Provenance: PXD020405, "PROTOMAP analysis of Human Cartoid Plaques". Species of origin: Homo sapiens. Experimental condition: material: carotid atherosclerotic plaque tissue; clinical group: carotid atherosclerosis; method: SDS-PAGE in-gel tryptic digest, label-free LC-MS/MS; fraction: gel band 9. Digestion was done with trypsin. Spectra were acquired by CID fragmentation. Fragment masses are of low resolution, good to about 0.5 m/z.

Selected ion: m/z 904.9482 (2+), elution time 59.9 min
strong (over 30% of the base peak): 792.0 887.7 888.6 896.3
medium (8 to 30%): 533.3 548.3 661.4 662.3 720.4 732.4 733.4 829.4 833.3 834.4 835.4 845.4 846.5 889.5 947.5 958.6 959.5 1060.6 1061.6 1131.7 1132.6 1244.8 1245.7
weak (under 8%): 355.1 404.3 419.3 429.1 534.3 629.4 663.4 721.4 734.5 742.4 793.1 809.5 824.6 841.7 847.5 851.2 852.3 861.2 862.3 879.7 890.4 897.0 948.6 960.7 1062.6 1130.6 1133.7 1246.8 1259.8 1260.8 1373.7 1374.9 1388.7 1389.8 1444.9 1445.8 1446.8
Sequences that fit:
#1 QVHAENGDIIAQEQTR - secure, 99%
Monoisotopic mass: 1807.8813 Da
Protein match: Dihydropyrimidinase-related protein 3 (DPYSL3, Q14195)
Position in protein: 196-211
Species: Homo sapiens
Termini: one end was not made by the enzyme
Order not fixed by the main ion series: Q1-H3, N6-D8, A11-Q12, Q14-R16
Peak assignments: y3 404.3, b4-NH3 419.3, y4 533.3, b5-NH3 548.3, y5 or b6-H2O 661.4, y6 732.4, b8-H2O 833.3, b8-NH3 834.4, b8-NH3 M+1 835.4, y7 845.4, prec-H2O++ 896.3, b9-NH3 947.5, y8 958.6, b10-NH3 1060.6, b11-NH3 1131.7, b11-NH3 M+1 1132.6, y11 1244.8, y12 1373.7, b13-NH3 1388.7, b13-NH3 M+1 1389.8, y13 1444.9